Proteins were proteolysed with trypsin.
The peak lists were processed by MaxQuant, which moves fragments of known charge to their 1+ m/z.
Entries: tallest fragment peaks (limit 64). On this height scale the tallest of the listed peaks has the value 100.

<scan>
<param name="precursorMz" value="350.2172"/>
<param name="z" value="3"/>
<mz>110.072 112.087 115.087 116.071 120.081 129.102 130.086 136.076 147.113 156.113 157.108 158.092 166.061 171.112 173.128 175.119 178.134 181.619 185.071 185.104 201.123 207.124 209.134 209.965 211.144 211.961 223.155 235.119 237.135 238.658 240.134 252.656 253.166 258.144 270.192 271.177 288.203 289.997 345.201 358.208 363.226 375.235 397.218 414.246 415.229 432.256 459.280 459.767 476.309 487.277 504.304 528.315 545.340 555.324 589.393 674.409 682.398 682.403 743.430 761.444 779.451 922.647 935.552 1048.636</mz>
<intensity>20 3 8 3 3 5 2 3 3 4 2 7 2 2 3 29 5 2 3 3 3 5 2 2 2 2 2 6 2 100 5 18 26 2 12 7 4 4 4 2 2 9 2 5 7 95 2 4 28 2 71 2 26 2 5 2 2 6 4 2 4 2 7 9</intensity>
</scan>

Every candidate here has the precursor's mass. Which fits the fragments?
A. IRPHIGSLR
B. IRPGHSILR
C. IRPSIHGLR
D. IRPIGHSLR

A, sequence IRPHIGSLR. The number of matched b and y ions is 13 for A, 7 for B, 7 for C and 9 for D.

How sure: confident, 99%
Labelled peaks: 432.256 = y4, 504.304 = b4, 175.119 = y1, 476.309 = a4, 545.340 = y5, 253.166 = b2-NH3, 110.072 = immonium H, 252.656 = b4++, 270.192 = b2, 375.235 = y3, 1048.636 = precursor, 158.092 = y1-NH3, 271.177 = y2-NH3, 415.229 = y4-NH3, 935.552 = y8, 235.119 = int(PH), 240.134 = int(IGS-H2O), 207.124 = int(PH-CO), 414.246 = y4-H2O, 459.767 = y8-NH3++, 779.451 = y7, 743.430 = b7-H2O, 288.203 = y2, 173.128 = int(SL-CO), 112.087 = immonium R-NH3, 201.123 = int(SL), 258.144 = int(IGS), 487.277 = b4-NH3, 674.409 = b6, 157.108 = y1-H2O, 761.444 = b7, 358.208 = y3-NH3, 528.315 = y5-NH3, 682.398 = y6, 171.112 = int(IG)